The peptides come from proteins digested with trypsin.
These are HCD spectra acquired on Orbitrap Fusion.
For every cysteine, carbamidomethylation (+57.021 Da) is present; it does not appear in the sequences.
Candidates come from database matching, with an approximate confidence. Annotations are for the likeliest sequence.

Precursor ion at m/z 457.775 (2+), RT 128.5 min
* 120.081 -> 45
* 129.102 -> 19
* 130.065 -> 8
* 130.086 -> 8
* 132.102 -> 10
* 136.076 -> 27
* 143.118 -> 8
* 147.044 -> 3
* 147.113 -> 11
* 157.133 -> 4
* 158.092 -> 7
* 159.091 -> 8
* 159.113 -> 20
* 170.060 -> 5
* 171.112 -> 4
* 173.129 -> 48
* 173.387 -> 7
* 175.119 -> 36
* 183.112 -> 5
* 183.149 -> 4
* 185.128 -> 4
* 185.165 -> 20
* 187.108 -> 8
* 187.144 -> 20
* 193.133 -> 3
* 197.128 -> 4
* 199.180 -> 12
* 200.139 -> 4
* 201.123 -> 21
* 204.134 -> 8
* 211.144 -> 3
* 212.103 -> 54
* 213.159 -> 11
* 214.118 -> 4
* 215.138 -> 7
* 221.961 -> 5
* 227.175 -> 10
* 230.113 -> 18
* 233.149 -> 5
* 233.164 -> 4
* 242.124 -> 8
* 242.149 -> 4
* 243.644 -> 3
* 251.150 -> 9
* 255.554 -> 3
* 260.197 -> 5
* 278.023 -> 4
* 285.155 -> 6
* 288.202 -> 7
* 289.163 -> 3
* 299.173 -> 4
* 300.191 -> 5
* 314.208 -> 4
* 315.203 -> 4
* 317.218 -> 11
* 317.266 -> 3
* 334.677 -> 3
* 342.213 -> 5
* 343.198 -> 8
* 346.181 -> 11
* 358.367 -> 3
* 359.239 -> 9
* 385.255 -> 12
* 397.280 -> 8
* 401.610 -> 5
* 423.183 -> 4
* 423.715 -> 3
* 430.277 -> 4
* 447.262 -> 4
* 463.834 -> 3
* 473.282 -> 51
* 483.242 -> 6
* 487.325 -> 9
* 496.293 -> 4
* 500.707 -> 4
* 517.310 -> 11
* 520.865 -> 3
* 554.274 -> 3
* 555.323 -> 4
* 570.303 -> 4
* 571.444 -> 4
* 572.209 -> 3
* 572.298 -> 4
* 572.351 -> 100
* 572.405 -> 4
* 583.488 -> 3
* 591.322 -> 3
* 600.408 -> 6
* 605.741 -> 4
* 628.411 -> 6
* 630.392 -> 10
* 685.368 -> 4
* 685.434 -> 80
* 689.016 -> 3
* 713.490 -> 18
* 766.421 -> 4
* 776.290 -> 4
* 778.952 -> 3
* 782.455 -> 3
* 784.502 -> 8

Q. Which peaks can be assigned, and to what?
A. 175.119 (y1+), 288.202 (y2+), 359.239 (y3+), 473.282 (y4+), 572.351 (y5+), 685.434 (y6+), 784.502 (y7+), 230.113 (b2+), 343.198 (b3+), 158.092 (y1-NH3+), 342.213 (y3-NH3+), 555.323 (y5-NH3+), 212.103 (b2-H2O+), 315.203 (a3+), 285.155 (int(VNA)), 299.173 (int(NAL))

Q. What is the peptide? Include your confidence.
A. (+43.01)-SVIVNALR (highly likely)

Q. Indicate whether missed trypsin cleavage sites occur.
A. Missed sites: 0.